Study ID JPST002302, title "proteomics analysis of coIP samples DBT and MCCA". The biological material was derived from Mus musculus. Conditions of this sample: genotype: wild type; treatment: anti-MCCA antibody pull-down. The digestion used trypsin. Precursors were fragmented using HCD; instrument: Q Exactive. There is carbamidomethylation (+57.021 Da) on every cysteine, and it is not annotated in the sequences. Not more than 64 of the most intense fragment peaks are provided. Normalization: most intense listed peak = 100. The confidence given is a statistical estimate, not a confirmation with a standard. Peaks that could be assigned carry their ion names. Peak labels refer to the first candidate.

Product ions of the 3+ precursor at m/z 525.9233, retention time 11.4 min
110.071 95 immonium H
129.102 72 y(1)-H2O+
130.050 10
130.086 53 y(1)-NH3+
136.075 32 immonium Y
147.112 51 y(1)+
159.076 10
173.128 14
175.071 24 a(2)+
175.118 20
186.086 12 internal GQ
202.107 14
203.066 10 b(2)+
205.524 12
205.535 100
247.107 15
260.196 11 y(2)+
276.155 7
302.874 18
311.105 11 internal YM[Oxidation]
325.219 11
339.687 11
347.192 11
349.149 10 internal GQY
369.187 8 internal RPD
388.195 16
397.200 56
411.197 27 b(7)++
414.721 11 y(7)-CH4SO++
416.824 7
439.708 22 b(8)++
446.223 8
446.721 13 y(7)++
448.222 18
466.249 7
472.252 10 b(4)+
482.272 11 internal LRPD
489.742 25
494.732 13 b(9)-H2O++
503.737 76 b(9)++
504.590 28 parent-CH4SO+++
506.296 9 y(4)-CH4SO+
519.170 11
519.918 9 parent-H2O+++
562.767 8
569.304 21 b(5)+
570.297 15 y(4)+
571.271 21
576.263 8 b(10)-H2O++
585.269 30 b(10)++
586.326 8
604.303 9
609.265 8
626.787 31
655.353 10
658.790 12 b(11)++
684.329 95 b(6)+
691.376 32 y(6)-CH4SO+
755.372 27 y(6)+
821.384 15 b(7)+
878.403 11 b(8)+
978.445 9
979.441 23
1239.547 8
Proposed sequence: DSLRPDHGQYM[Oxidation]IK
How sure: firm
PTMs: oxidation on M11 | Chemical formula: C67H106N20O22S | Monoisotopic mass: 1574.7511 Da | Error: -1.9 ppm | Intensity explained: 62% | Protein's organism: Mus musculus